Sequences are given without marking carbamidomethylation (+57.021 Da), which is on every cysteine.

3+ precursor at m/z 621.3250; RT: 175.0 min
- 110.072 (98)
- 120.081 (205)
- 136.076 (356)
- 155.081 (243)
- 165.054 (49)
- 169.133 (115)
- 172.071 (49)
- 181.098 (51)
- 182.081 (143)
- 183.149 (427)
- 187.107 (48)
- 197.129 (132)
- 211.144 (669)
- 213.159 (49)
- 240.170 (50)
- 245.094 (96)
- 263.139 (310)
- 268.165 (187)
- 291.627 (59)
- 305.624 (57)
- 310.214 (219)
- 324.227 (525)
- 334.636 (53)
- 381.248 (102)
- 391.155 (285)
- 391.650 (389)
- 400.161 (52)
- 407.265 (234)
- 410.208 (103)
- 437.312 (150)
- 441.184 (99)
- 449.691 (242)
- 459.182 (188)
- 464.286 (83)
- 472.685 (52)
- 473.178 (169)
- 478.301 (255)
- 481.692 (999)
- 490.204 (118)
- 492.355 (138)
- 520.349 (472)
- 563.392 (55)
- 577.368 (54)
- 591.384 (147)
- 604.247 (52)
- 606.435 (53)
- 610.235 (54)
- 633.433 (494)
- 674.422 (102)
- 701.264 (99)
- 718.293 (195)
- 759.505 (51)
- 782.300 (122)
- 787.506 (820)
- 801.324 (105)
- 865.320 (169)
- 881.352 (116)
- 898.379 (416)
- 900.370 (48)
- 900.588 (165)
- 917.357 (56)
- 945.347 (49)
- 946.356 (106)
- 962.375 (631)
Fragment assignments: 481.692 (y8^2), 787.506 (b8), 211.144 (b2), 962.375 (y8), 324.227 (PIL internal), 633.433 (b6), 520.349 (b5), 183.149 (a2), 898.379 (y8-CH4SO), 136.076 (imm Y), 478.301 (PILPG internal), 155.081 (PG internal), 449.691 (y8-CH4SO^2), 407.265 (b4), 310.214 (b3), 718.293 (y6), 268.165 (LPG internal), 473.178 (y4-NH3), 865.320 (y7), 900.588 (b9), 591.384 (PILPGL internal), 182.081 (y1), 492.355 (a5), 197.129 (PV internal), 490.204 (y4), 169.133 (PV-CO internal), 801.324 (y7-CH4SO), 381.248 (ILPG internal), 701.264 (y6-NH3), 110.072 (imm H), 245.094 (PM(+15.99) internal), 604.247 (y5), 945.347 (y8-NH3), 172.071 (GN internal)
Candidate: IPVPILPGLPM(+15.99)NNHGNY [99%]
Modified residues: oxidation on M11
Monoisotopic mass: 1860.9556 Da
Precursor mass error: -1.3 ppm
Bonds covered: 12 of 16
Source protein: Electron transfer flavoprotein-ubiquinone oxidoreductase, mitochondrial (ETFDH, Q16134)
Residues: 156-172

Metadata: The sample analysed here came from Homo sapiens. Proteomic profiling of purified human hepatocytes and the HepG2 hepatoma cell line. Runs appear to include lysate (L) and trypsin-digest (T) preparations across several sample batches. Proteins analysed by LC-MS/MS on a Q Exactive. Sample details: method: Q Exactive, LC-MS/MS. Tandem mass spectra were obtained by HCD.